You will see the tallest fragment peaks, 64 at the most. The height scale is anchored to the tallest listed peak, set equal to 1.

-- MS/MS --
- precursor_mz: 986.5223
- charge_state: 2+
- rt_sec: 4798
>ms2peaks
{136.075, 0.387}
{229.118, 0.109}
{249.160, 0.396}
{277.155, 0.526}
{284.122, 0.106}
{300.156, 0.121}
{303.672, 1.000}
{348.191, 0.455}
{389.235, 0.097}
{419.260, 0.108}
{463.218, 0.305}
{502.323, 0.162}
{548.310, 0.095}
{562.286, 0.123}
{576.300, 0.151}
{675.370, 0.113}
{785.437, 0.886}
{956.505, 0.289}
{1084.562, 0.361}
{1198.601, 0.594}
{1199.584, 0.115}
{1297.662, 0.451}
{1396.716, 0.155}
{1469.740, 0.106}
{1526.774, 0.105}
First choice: IYAVEVVNGAGNPGEIIEK
P(correct): 0.99
Formula: C88H142N22O29
Calculated monoisotopic mass: 1971.0313 Da
Precursor mass error: -0.6 ppm
Share of listed intensity explained: 77%
Bond coverage: 10 of 18
Taxon: Streptococcus mutans
Measured neutral mass: 1971.030 Da
Residues the ladder does not order: I1-Y2, V4-E5, G9-A10, G11-N12, P13-E15, I17-K19
Labelled peaks:
mz,ion
136.08,imm. Y
229.12,internal-VE
249.16,a2
277.16,b2
284.12,internal-PGE
300.16,internal-AVE
348.19,b3
389.24,y3
463.22,internal-YAVE
502.32,y4
548.31,a5
576.30,b5
675.37,b6
785.44,y7
956.51,y9
1084.56,y11
1198.60,y12
1297.66,y13

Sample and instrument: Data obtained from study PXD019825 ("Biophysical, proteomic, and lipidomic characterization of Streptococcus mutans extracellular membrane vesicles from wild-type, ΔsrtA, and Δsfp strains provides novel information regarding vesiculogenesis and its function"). The material is from Streptococcus mutans serotype C. Sample conditions: material: cytoplasmic membrane; medium: Terleckyj defined medium; genotype: wild type. The protein sample was treated with trypsin for digestion. The instrument used was Q Exactive HF.